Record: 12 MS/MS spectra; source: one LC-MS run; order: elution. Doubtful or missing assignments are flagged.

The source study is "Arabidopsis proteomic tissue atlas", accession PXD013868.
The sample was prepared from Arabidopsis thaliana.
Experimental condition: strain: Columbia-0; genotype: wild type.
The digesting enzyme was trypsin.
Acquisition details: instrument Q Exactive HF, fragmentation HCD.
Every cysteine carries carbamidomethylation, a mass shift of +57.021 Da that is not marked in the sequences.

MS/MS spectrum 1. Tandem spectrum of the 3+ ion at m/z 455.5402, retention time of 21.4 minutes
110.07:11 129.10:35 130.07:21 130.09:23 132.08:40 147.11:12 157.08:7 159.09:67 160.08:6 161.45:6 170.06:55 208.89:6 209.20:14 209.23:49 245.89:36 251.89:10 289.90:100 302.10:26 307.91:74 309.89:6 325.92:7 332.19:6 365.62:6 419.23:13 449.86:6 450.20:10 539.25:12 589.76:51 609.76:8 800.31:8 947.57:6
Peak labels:
- y_1-18, 129.10
- y_1-17, 130.09
- y_1, 147.11
- W immonium, 159.09
- y_3, 332.19
- y_4, 419.23
- precursor-17^3, 449.86
- y_9^2, 539.25
- y_10^2, 589.76
- b_10^2, 609.76
Rank 1: WTEREDESGQK
How sure: very likely
Modified residues: none
Monoisotopic mass: 1363.6004 Da

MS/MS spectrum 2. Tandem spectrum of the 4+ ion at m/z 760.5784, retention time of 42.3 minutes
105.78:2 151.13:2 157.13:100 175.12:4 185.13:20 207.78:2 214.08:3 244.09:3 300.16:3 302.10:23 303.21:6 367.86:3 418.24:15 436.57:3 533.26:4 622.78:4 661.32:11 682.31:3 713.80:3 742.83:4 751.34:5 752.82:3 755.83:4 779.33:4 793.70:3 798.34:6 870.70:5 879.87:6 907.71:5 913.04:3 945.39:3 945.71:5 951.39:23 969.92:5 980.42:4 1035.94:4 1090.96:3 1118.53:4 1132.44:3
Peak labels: -
Rank 1: unknown

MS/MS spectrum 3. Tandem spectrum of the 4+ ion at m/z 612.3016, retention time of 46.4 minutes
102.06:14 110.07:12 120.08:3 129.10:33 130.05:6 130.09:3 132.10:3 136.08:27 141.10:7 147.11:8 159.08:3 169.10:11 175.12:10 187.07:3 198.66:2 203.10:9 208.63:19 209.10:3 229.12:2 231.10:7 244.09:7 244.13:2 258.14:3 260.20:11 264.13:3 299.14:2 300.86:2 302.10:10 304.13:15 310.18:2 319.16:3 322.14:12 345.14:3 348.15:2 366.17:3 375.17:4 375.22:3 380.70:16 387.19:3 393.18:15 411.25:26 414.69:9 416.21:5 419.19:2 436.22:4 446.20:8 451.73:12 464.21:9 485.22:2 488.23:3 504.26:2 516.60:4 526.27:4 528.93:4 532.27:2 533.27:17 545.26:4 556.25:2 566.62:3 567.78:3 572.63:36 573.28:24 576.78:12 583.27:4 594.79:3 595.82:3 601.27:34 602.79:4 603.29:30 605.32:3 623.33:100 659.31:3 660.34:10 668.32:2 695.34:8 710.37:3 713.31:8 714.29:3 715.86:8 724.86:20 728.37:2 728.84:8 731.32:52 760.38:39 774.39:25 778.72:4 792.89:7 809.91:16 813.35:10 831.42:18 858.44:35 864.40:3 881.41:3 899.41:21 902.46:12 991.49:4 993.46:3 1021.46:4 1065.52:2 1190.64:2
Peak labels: -
Rank 1: no reliable match

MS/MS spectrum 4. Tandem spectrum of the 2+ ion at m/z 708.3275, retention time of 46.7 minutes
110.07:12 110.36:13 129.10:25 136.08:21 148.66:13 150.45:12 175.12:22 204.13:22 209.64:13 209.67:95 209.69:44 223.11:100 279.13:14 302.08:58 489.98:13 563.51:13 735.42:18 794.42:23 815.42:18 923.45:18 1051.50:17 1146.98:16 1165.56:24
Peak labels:
- y_1-18, 129.10
- Y immonium, 136.08
- y_2, 204.13
- a_2, 223.11
- y_7, 794.42
- y_8, 923.45
- y_10, 1051.50
- y_11, 1165.56
Rank 1: SYNGAEYNDVVGK
How sure: very likely
Modified residues: none
Monoisotopic mass: 1414.6365 Da

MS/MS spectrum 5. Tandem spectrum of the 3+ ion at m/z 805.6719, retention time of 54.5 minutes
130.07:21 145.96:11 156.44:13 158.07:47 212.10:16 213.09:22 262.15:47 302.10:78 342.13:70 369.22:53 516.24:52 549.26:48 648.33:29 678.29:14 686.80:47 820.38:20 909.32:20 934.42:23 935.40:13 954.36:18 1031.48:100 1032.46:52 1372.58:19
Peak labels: -
Rank 1: no peptide assigned

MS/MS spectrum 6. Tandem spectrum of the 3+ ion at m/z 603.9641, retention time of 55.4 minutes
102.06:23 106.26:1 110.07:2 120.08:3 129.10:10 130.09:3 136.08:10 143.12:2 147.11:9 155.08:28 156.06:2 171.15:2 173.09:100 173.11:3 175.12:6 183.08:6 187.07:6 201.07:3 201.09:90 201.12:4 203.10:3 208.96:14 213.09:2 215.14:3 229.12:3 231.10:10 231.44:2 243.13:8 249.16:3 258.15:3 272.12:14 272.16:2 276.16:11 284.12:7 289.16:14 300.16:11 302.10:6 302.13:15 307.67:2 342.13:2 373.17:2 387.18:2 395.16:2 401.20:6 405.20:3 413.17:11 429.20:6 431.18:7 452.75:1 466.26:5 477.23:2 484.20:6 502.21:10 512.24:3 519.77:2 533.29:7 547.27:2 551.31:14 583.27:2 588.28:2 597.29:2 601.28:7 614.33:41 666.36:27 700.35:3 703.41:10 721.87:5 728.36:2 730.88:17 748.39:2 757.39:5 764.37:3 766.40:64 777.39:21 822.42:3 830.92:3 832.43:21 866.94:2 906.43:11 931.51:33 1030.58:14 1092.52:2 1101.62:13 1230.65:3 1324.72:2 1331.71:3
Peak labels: -
Rank 1: no peptide assigned
Some peaks fit a peptide that may have been co-isolated: ADIEYPIDNR, charge 2, m/z 603.29; its peaks: y_1 175.12, b_2 187.07, y_2 289.16, b_3 300.16, b_4 429.20, y_5 614.33, y_6 777.39, y_7 906.43

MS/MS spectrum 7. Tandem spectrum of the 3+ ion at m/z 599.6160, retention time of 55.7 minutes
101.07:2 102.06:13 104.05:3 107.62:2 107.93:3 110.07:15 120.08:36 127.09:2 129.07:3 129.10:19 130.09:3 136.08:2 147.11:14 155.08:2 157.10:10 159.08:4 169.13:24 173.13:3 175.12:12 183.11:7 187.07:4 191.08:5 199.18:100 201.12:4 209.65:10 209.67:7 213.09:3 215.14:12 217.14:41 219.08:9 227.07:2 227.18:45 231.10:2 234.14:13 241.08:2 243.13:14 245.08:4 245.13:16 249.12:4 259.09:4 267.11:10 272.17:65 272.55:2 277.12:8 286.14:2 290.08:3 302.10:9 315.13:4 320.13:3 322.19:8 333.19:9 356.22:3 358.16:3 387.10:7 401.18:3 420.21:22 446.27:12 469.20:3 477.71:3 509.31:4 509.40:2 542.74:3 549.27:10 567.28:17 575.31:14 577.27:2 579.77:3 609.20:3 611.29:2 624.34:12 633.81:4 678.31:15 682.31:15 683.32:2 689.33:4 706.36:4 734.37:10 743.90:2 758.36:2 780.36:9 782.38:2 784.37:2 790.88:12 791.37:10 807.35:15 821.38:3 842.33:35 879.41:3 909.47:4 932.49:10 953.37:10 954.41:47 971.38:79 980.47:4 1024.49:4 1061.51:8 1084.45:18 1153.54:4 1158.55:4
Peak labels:
- E immonium, 102.06
- F immonium, 120.08
- y_1-18, 129.10
- y_1-17, 130.09
- y_1, 147.11
- y_2, 234.14
- int. LLE, 356.22
- y_4, 420.21
- y_9^2, 542.74
- y_5-18, 549.27
- y_5, 567.28
- y_6, 682.31
- y_12-17^2, 683.32
- b_12^2, 689.33
- y_7, 842.33
- y_8-18, 953.37
- y_8, 971.38
- y_9, 1084.45
Rank 1: NSNVGKLLECDFGESK
How sure: very likely
Modified residues: only the fixed ones
Monoisotopic mass: 1795.8411 Da

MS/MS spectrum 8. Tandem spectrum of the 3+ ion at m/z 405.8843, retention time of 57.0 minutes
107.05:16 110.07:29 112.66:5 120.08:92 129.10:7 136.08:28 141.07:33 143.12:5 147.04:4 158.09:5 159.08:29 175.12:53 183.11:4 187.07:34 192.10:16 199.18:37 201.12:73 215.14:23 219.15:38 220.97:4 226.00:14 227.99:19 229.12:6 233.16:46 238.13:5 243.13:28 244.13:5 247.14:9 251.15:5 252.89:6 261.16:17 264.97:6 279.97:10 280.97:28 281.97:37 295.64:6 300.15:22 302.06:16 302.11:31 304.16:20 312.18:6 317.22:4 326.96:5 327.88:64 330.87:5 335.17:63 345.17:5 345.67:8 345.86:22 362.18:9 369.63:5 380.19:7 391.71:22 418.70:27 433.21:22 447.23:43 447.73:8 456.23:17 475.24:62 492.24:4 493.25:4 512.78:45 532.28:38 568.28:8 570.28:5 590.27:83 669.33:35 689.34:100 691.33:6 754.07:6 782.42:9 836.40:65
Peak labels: -
Rank 1: no peptide assigned

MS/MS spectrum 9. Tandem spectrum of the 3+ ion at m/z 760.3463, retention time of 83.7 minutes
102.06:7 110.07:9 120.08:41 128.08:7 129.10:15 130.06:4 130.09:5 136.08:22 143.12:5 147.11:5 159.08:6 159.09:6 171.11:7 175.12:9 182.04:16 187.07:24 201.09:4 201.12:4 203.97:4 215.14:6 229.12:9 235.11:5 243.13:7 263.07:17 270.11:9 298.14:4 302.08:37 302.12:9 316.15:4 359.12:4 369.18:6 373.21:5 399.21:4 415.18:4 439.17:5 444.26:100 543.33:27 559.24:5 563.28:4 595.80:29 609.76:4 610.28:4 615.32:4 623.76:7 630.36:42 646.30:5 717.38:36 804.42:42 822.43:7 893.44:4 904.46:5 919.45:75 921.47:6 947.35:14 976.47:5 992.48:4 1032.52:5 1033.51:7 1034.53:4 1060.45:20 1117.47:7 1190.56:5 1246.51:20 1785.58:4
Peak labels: -
Rank 1: no peptide assigned
Some peaks fit a peptide that may have been co-isolated: DM(+15.99)MDKYFIGEIDSSSVPATR, charge 3, m/z 760.02; its peaks: y_1 175.12, b_2 263.07, y_4 444.26, y_5 543.33, y_6 630.36, y_7 717.38, y_8 804.42, y_9 919.45, b_8 1060.45, b_9 1117.47, b_10 1246.51

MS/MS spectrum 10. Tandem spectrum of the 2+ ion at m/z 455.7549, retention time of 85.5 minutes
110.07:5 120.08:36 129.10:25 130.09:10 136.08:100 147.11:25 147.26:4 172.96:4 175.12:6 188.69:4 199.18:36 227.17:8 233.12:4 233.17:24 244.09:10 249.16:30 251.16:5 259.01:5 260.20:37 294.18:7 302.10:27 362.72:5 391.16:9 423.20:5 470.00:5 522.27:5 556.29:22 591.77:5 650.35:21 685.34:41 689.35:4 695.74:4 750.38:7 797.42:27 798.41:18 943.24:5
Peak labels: -
Rank 1: unidentified

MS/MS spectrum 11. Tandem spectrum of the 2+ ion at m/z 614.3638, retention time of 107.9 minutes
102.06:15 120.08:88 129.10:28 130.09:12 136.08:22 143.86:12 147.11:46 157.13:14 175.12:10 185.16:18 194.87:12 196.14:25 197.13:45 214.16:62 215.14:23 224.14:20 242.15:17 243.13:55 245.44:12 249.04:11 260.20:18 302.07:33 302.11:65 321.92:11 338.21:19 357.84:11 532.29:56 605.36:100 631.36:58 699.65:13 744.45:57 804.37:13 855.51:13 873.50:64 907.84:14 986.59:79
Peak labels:
- E immonium, 102.06
- y_1-18, 129.10
- y_1-17, 130.09
- y_1, 147.11
- a_2, 214.16
- int. LE-28, 215.14
- b_2-18, 224.14
- b_2, 242.15
- int. LE, 243.13
- y_2, 260.20
- b_3-17, 338.21
- precursor-18^2, 605.36
- y_5, 631.36
- y_6, 744.45
- y_7, 873.50
- y_8, 986.59
Rank 1: QLLELEELLK
How sure: near certain
Modified residues: none
Monoisotopic mass: 1226.7122 Da

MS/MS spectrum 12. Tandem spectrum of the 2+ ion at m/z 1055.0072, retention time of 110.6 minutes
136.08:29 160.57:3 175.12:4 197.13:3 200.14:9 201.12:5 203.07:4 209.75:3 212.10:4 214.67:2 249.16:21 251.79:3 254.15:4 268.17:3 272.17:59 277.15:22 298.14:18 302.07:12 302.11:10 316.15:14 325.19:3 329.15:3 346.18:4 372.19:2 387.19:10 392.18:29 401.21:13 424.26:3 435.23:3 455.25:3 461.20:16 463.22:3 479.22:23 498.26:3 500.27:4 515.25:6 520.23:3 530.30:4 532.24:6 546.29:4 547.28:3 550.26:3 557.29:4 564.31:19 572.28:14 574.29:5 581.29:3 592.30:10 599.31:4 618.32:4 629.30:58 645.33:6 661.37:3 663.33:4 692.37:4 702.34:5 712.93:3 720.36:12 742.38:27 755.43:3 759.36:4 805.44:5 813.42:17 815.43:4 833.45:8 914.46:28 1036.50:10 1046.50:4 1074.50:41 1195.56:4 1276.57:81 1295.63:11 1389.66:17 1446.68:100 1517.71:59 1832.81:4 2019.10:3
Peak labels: -
Rank 1: unidentified